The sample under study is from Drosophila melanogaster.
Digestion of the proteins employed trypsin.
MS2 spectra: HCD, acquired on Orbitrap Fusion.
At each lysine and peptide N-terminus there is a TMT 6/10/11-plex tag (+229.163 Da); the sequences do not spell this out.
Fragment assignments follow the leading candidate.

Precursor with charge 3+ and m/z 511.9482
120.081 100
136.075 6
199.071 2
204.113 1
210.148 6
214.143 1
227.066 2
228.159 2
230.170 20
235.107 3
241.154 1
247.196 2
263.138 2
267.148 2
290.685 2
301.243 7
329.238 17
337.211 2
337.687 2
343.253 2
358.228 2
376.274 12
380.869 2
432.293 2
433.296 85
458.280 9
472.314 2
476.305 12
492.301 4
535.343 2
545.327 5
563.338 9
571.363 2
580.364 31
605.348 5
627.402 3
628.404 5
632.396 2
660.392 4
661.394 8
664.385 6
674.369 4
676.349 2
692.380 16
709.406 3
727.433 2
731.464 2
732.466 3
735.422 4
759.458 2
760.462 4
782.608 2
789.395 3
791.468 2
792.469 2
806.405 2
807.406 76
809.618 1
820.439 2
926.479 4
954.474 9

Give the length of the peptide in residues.
9 amino acid residues.

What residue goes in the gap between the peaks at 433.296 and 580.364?
Peak-to-peak difference 147.068; matches phenylalanine (F), residue mass 147.068.

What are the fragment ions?
immonium F = 120.081; cleaved tag = 230.170; internal FS = 235.107; y3^2+ = 290.685; a1 = 301.243; b1 = 329.238; y1 = 376.274; y2 = 433.296; b2 = 476.305; a3 = 535.343; b3-H2O = 545.327; b3 = 563.338; y3 = 580.364; a4 = 664.385; b4-H2O = 674.369; b4 = 692.380; y4 = 727.433; b5-H2O = 789.395; b5 = 807.406; a6 = 926.479; b6 = 954.474

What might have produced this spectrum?
VFSEDFFGK, 99%